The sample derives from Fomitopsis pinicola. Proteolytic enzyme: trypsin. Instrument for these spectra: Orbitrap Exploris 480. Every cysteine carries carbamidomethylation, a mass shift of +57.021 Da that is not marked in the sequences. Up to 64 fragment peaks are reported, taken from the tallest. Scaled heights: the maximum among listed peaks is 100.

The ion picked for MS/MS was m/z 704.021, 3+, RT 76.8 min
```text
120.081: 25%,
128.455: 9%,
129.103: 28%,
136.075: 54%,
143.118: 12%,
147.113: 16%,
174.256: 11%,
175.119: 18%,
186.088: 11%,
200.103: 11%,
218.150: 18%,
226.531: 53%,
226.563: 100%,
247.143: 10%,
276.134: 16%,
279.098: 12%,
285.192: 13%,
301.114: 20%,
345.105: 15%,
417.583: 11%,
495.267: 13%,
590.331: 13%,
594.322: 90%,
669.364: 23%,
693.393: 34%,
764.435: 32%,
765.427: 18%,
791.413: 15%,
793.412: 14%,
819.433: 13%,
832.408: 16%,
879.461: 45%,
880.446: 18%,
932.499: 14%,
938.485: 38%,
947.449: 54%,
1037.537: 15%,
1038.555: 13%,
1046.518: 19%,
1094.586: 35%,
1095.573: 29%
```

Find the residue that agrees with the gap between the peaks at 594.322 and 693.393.
Taking the difference yields 99.071, in agreement with valine (V), residue mass 99.068.

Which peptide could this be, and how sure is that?
- KYYTIYDVGQDAVGFATAK [0.99]

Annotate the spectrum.
594.322 = y6; 136.075 = Y immonium; 947.449 = b7; 879.461 = y9; 693.393 = y7; 764.435 = y8; 129.103 = y1-H2O; 120.081 = F immonium; 669.364 = b5; 301.114 = int(GQD); 1046.518 = b8; 218.150 = y2; 276.134 = int(GFA); 147.113 = y1; 279.098 = int(YD); 186.088 = int(GQ)

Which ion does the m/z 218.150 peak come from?
m/z 218.150 corresponds to y2, i.e. the last 2 residues (AK), charge 1+.

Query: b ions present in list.
b5, b7 and b8.

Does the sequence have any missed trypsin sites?
It contains 1, located after K1.

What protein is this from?
Peptidase A1 domain-containing protein (FOMPIDRAFT_1022337, S8EKF6, Fomitopsis schrenkii), residues 398 to 416.